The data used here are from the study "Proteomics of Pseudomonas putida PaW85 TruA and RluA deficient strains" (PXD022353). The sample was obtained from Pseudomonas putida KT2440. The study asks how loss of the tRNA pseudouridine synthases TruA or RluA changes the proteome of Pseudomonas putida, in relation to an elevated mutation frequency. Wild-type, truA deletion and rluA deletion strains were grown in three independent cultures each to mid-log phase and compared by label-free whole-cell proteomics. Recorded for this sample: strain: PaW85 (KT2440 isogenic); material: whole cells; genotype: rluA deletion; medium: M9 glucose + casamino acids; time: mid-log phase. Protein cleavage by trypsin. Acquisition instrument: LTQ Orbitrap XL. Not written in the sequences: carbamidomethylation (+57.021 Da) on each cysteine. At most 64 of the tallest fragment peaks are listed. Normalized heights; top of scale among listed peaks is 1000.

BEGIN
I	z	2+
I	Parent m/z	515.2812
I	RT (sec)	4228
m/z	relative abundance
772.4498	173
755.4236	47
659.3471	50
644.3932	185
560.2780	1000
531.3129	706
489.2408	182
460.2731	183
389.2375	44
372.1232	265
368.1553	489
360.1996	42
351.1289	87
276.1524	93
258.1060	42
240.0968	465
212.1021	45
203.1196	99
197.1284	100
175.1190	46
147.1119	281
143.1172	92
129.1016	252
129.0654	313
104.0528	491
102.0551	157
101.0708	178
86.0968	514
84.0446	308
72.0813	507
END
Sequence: EQQIAALEK
Confidence: 99%
Precursor mass error: -2.3 ppm | Intensity explained: 55% | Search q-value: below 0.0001 | Protein match: Isocitrate lyase (aceA, Q88FI0) | Taxon: Pseudomonas putida | Observed mass: 1028.548 Da | Stretches of unproven order: E1-Q2
Ions assigned:
84.0446 → imm E-H2O
86.0968 → imm L/I
101.0708 → imm Q
102.0551 → a1
129.1016 → y1-H2O
147.1119 → y1
240.0968 → b2-H2O
258.1060 → b2
276.1524 → y2
368.1553 → b3-H2O
389.2375 → y3
460.2731 → y4
531.3129 → y5
644.3932 → y6
755.4236 → y7-NH3
772.4498 → y7